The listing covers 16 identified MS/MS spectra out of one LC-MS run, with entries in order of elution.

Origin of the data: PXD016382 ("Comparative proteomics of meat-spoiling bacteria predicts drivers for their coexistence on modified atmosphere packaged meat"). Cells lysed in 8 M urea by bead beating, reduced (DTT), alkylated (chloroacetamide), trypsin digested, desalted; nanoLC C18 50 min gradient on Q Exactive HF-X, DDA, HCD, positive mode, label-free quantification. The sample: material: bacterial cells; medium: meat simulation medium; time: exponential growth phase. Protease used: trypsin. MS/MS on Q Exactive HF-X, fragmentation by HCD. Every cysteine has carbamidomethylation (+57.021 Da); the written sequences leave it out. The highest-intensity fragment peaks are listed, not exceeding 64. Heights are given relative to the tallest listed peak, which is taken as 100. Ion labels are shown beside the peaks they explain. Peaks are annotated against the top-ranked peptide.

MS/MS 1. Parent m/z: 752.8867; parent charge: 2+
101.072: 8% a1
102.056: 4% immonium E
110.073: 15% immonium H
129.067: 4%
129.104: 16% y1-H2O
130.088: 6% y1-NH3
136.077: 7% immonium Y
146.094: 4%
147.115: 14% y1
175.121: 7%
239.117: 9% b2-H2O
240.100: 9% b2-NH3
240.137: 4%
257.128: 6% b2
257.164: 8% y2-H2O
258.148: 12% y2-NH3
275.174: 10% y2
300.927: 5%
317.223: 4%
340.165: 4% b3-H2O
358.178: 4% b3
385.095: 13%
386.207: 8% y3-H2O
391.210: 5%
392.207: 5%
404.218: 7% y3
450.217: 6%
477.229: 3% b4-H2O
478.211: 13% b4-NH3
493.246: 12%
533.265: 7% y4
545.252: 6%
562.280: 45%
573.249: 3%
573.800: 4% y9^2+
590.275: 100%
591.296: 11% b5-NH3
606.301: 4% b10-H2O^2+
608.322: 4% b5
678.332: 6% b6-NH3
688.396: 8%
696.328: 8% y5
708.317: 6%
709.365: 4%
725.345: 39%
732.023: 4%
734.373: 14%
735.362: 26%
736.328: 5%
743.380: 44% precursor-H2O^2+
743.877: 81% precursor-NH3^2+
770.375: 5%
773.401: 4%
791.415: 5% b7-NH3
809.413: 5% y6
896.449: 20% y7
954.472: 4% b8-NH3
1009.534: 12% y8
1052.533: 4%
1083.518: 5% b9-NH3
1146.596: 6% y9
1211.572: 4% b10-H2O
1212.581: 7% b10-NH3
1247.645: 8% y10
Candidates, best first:
  QQTHLSLYEEQK selected as M+1 | 99%
Protein match: Mga helix-turn-helix domain-containing protein (CKN69_06380, A0A2R8A2X8); Protein positions: 367-378; Organism: Carnobacterium divergens

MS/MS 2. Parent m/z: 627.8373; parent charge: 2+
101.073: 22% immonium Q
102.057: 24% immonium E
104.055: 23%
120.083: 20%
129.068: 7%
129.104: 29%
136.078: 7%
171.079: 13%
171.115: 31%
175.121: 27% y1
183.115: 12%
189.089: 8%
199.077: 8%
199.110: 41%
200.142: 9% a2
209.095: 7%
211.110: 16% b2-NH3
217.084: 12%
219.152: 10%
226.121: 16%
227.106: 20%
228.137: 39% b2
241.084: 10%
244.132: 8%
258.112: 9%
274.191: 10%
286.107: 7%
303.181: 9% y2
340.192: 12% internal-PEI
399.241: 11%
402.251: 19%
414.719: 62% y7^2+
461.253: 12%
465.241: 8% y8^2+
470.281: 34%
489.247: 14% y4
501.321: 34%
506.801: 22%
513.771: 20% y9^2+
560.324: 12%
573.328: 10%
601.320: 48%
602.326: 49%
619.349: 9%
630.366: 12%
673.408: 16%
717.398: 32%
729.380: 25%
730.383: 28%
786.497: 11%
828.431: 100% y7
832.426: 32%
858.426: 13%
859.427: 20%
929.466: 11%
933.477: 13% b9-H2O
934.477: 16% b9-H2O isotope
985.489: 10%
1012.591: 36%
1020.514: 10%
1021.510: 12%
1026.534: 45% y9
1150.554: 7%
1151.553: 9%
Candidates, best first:
  LNPTPEIGEQR selected as M+1 | 99%
Protein match: HD domain-containing protein (CKN69_10995, A0A5F0MS25); Protein positions: 69-79; Organism: Carnobacterium divergens

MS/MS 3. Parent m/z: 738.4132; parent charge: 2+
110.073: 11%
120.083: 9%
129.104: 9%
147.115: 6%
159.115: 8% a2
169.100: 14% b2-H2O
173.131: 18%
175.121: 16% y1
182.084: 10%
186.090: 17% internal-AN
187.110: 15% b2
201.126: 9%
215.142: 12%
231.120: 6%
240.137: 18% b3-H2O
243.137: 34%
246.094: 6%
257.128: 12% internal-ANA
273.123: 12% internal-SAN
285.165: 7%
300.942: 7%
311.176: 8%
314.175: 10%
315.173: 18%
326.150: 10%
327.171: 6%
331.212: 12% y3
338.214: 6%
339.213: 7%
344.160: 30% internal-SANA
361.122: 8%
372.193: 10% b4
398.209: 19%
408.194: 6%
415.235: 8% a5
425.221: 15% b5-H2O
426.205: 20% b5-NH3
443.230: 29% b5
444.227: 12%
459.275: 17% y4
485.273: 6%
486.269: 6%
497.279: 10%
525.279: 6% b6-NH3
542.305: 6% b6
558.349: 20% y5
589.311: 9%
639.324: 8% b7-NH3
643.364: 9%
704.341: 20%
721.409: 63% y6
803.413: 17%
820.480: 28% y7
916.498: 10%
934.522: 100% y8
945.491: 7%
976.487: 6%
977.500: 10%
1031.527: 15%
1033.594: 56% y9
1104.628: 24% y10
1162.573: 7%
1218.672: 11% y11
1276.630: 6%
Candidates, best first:
  VSANAVNVYVQGVR | 99%
Protein match: Asp23/Gls24 family envelope stress response protein (CKN69_10820, A0A2R8A0N3); Protein positions: 103-116; Organism: Carnobacterium divergens

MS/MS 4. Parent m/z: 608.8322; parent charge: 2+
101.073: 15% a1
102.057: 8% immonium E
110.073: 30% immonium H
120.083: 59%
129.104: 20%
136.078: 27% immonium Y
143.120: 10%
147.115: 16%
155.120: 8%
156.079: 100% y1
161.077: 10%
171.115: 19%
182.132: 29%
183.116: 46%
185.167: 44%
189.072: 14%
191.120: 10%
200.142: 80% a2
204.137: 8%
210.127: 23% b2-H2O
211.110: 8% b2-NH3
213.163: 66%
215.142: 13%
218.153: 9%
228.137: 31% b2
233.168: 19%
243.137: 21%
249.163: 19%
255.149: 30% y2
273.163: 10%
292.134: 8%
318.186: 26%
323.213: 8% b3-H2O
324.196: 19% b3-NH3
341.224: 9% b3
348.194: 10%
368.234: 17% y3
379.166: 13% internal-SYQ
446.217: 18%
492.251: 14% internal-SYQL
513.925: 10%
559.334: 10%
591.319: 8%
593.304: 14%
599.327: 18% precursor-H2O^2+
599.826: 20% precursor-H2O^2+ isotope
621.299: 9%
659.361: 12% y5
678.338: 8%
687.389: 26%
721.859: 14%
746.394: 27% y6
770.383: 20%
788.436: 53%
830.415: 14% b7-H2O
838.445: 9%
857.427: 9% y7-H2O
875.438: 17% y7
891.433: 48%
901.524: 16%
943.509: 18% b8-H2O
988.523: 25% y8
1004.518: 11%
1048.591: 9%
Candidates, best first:
  QVLESYQLVH selected as M+1 | 99%
Protein match: adenosine deaminase (add, A0A7Z8D1R0); Protein positions: 333-342; Organism: Carnobacterium divergens

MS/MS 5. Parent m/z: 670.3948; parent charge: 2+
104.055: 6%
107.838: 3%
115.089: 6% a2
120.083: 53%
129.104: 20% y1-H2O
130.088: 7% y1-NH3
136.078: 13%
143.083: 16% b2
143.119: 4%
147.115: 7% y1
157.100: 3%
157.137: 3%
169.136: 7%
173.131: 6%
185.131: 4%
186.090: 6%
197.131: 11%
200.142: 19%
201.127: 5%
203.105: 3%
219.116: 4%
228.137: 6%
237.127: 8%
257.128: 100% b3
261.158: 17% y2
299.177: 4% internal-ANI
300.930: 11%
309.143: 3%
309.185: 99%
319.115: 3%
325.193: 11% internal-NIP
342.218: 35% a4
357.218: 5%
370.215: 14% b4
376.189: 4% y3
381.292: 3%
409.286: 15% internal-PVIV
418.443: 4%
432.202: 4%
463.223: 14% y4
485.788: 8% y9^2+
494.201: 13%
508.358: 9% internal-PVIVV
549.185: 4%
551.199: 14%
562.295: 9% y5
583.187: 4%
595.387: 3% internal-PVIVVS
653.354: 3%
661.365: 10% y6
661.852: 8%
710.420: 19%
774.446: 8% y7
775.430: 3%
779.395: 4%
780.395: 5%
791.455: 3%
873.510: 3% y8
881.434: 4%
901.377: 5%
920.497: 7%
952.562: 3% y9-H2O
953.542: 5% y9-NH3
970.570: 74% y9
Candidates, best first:
  AANIPVIVVSN[Deamidated]NK | 95%

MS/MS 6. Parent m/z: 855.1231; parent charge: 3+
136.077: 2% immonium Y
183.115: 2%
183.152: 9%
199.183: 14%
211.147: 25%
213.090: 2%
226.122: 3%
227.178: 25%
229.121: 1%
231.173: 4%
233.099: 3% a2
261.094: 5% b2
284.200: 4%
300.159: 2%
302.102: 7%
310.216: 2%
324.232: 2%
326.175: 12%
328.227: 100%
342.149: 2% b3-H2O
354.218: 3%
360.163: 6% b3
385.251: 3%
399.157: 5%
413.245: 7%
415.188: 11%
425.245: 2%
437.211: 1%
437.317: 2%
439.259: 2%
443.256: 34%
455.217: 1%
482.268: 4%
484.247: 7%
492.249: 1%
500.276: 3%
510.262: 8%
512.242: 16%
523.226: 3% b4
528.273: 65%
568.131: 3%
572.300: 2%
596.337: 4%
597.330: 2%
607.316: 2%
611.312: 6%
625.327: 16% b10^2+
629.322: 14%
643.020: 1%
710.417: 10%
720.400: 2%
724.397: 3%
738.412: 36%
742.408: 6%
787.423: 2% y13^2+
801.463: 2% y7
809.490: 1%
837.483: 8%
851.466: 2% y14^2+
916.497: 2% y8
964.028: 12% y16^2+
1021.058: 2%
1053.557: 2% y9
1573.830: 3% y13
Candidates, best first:
  EMVYIPQKPYLFHDTLANNIR selected as M+1 | 90%
Protein match: Thiol reductant ABC exporter subunit CydD (cydD, A0AAW8R6M4); Protein positions: 412-432; Organism: Carnobacterium divergens

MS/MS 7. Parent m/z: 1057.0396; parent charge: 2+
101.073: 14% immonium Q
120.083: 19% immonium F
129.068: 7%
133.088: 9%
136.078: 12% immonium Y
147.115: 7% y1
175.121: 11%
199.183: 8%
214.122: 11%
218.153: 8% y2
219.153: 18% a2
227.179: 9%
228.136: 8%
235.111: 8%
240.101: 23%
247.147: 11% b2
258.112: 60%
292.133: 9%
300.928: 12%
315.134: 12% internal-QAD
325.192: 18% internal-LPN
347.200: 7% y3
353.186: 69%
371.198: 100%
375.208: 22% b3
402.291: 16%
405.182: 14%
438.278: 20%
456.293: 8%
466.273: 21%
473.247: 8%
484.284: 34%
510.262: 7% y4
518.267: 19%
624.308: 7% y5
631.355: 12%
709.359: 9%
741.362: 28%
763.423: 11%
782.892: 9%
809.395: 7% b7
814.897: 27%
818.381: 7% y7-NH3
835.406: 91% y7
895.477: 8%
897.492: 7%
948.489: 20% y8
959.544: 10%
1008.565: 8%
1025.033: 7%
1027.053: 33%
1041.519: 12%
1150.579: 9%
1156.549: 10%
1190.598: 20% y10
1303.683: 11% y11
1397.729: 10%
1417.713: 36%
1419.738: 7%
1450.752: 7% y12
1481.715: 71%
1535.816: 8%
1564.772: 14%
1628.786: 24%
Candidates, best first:
  FVQADTFINQLPNNYEAK selected as M+1 | 99%
Protein match: Multidrug ABC transporter ATP-binding protein (CKN69_09330, A0A7Z8CX73); Protein positions: 464-481; Organism: Carnobacterium divergens
Probably co-isolated: EQLIFPEVDYDM[Oxidation]VDKVR [z=2] - y1 175.121, b2 258.112, b3 371.198, y3 402.291, b4 484.284, b5 631.355, y6 763.423, y8 1041.519, y9 1156.549, y12 1481.715, y13 1628.786

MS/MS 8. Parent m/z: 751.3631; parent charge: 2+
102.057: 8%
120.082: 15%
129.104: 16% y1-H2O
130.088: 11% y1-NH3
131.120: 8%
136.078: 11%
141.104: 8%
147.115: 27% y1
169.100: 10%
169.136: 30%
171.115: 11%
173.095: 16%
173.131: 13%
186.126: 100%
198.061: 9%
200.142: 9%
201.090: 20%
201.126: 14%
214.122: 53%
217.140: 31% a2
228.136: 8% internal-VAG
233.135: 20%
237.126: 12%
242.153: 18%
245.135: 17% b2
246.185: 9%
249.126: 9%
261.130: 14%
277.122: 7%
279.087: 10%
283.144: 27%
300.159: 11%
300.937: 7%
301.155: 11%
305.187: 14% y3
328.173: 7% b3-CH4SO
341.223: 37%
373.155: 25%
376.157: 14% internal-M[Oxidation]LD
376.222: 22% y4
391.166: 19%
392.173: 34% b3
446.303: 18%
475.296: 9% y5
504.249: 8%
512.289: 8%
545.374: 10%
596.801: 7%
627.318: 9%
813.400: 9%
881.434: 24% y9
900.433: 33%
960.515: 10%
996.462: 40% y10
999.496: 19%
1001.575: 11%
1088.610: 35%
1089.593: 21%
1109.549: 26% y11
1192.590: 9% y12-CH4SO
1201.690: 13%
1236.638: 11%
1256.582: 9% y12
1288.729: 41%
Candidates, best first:
  LMM[Oxidation]LDMGSMVAGTK selected as M+1 | 95%

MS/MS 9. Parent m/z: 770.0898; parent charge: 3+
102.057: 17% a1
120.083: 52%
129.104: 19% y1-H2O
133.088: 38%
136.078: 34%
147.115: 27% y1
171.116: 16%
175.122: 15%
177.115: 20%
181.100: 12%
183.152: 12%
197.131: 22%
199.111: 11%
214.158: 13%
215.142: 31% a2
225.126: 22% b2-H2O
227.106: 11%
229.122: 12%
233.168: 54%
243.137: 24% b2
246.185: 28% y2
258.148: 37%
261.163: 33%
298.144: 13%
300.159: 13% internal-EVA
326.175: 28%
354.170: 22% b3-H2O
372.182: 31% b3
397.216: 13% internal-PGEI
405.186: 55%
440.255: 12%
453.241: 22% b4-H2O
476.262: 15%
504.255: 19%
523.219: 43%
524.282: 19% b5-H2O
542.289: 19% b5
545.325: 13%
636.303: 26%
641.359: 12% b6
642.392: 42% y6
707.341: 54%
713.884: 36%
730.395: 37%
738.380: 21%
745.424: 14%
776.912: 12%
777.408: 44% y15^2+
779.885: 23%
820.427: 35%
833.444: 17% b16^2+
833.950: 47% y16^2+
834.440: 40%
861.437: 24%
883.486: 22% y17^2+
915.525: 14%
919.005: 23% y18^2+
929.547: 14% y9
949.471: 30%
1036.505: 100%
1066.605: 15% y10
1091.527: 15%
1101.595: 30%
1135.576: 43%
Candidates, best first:
  ELEVAVLGN[Deamidated]SDIHTSVPGEIVK selected as M+1 | 90%
Protein match: D-alanine--D-alanine ligase (ddl, A0A5F0MGW6); Protein positions: 226-247; Organism: Carnobacterium divergens

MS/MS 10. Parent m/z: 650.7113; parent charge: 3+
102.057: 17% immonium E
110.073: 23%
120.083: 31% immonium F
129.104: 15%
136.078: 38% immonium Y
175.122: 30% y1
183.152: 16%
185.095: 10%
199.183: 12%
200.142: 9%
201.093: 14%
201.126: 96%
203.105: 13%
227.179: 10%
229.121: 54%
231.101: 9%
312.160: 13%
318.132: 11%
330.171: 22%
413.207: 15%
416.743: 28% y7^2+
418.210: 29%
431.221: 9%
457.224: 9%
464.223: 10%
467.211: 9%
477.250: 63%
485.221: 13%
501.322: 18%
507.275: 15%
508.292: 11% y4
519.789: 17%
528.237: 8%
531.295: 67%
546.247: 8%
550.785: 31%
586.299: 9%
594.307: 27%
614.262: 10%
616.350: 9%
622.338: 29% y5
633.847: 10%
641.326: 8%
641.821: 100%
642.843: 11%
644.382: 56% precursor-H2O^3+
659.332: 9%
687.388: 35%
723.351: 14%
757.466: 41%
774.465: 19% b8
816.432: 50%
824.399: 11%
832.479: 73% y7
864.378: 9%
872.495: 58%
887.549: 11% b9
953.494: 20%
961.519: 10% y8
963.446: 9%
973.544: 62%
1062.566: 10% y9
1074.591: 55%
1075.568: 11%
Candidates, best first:
  KIAFVSGALTEPINGIYR selected as M+1 | 90%
Protein match: Catabolite control protein A (ccpA, A0A4R9CF12); Protein positions: 182-199; Organism: Carnobacterium divergens

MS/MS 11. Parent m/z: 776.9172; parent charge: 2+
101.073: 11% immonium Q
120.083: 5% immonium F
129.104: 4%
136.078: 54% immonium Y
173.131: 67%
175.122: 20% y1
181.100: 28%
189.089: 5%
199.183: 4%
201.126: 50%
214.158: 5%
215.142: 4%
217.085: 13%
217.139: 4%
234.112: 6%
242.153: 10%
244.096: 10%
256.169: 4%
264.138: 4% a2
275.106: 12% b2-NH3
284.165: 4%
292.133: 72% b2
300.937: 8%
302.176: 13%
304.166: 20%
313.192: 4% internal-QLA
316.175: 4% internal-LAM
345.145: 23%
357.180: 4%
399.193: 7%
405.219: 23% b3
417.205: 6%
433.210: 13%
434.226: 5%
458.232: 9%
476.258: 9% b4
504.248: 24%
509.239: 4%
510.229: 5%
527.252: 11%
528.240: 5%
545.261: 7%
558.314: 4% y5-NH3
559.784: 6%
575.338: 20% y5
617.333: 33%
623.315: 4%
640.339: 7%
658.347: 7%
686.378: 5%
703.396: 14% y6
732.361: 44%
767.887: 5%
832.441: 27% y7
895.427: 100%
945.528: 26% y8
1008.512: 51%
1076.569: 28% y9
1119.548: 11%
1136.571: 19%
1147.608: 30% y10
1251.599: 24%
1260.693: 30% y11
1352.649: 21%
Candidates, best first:
  YQLAMIEQPFGVR selected as M+1 | 99%
Protein match: o-succinylbenzoate synthase (menC, A0AAW8R7E2); Protein positions: 208-220; Organism: Carnobacterium divergens

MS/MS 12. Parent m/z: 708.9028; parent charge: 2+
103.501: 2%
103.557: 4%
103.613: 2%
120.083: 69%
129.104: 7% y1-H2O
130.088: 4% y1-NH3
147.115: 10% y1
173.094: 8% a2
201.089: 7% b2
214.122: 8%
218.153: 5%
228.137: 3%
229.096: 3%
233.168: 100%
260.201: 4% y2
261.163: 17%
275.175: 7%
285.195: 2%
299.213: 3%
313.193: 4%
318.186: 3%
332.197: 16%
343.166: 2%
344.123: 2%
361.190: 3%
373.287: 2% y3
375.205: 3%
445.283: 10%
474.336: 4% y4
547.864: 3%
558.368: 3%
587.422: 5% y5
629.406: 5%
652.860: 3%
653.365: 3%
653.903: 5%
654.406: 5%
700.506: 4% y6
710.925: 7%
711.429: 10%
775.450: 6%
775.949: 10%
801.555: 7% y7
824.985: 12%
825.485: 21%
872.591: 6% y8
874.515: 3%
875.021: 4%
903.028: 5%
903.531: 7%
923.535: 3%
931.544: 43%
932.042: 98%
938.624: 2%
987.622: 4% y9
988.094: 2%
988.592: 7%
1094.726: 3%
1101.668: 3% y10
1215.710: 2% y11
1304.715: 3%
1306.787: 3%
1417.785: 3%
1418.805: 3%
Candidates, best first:
  AENNDATILTLLK selected as M+1 | 90%

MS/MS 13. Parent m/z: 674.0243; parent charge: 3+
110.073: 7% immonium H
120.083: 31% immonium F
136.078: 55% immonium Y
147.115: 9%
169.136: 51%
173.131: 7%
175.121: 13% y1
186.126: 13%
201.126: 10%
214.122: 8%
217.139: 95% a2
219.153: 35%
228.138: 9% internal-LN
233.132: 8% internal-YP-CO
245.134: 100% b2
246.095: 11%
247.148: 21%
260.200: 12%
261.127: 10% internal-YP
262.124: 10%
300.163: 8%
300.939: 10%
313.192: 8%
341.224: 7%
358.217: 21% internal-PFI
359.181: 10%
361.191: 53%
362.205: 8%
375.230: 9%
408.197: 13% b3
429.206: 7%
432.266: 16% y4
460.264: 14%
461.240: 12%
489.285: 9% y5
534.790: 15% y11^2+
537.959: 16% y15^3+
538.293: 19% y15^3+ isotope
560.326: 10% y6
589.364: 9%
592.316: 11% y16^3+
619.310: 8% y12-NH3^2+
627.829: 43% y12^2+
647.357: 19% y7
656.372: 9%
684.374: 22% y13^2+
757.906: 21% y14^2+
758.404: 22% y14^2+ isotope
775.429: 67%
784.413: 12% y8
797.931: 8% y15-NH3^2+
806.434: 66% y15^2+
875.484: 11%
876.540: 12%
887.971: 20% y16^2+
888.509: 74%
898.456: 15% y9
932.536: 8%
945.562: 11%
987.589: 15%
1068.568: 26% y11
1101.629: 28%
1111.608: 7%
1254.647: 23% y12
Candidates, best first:
  LMYPFIWGLNHSAGAVSR selected as M+1 | 99%

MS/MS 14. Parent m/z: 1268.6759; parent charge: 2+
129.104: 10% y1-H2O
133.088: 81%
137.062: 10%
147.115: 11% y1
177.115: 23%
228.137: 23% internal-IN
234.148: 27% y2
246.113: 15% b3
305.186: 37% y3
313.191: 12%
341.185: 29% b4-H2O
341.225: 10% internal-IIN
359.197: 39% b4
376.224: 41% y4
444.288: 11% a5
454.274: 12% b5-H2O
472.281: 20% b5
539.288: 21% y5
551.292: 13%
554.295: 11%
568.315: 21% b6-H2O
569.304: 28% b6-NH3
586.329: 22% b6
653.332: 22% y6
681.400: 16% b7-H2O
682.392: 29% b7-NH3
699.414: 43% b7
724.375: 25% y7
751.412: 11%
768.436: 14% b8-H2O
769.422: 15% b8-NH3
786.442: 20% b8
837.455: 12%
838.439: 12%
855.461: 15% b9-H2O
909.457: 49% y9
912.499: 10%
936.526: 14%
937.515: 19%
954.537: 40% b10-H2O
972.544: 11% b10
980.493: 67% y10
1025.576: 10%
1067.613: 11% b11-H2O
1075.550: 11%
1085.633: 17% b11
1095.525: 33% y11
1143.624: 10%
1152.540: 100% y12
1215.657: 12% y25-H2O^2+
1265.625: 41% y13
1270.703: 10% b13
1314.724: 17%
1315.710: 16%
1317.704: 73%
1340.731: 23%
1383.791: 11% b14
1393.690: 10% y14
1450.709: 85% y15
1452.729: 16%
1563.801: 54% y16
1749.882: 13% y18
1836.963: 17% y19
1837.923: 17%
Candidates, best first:
  SGTIINLSSVIGQIGN[Deamidated]AGQANYAASK selected as M+1 | 90%
Protein match: 3-oxoacyl-[acyl-carrier-protein] reductase (fabG, A0AAW8RB06); Protein positions: 132-157; Organism: Carnobacterium divergens

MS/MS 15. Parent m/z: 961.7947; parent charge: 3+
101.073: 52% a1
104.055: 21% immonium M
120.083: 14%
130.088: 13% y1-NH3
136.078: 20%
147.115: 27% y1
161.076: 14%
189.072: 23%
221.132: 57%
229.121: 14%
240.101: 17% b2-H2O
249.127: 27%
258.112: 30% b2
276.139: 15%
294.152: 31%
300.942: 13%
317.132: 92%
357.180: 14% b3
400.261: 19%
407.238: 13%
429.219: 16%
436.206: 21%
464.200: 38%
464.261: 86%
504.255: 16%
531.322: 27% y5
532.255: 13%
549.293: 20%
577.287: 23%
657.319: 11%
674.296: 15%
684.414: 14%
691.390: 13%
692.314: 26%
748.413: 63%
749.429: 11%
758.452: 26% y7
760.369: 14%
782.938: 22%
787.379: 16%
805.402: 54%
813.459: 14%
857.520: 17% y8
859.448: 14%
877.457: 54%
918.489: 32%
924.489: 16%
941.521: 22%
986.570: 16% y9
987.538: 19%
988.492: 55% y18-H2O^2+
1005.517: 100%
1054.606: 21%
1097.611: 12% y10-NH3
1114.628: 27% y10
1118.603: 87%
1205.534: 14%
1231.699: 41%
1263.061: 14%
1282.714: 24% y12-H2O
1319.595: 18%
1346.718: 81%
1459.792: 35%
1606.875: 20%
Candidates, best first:
  QEVEATETMMDAMNSVQEVNIGDIVK selected as M+2 | 85%
  QEVEATETMMDAMN[Deamidated]SVQEVNIGDIVK selected as M+1 | 5%
The 1 Da shift has two readings: isotope or deamidation.

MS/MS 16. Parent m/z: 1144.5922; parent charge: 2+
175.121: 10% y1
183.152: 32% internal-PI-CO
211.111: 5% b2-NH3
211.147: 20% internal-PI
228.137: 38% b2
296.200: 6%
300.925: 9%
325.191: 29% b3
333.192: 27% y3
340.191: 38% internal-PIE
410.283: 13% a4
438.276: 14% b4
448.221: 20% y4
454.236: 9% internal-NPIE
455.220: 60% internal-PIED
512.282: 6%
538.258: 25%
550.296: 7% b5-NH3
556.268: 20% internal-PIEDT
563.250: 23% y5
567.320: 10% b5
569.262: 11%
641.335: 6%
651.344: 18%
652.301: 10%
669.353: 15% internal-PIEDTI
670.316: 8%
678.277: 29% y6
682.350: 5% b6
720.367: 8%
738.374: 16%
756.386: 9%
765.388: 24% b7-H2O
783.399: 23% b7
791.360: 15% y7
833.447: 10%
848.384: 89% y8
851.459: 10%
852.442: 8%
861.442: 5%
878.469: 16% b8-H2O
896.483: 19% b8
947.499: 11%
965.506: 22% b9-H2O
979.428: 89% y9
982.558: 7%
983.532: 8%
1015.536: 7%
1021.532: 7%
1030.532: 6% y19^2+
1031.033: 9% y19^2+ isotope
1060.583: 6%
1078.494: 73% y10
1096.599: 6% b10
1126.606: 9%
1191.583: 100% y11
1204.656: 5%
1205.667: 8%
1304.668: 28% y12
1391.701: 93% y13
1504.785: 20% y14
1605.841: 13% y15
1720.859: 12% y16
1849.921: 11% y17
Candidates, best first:
  INPIEDTISILVMGIDDDSAR selected as M+1 | 99%
Protein match: Cell envelope-related function transcriptional attenuator common domain-containing protein (CKN69_00300, A0A5F0MH90); Protein positions: 78-98; Organism: Carnobacterium divergens